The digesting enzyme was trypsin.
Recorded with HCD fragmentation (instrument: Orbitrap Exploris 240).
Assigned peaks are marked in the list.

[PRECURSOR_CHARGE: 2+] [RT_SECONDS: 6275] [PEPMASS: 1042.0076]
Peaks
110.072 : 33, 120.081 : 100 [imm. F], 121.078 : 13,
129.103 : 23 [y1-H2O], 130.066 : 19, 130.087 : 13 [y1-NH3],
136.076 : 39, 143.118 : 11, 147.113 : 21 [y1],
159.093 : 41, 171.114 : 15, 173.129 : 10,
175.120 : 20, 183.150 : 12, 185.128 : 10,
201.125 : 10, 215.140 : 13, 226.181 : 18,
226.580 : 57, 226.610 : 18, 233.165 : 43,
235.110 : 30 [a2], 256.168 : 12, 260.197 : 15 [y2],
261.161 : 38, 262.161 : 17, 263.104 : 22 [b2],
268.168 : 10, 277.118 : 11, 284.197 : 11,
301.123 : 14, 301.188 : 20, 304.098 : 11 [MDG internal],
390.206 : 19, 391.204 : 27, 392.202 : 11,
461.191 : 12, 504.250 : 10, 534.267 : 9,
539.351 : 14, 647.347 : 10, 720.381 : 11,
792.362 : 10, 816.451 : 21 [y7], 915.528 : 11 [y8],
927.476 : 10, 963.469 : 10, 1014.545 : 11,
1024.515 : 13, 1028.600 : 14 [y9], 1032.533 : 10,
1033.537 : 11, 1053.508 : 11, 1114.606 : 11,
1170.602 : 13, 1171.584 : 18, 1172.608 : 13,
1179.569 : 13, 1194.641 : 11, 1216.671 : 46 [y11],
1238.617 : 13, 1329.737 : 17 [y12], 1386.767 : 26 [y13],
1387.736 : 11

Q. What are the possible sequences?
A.
1. DFMDGMGLGMLVEQLGELK	0.99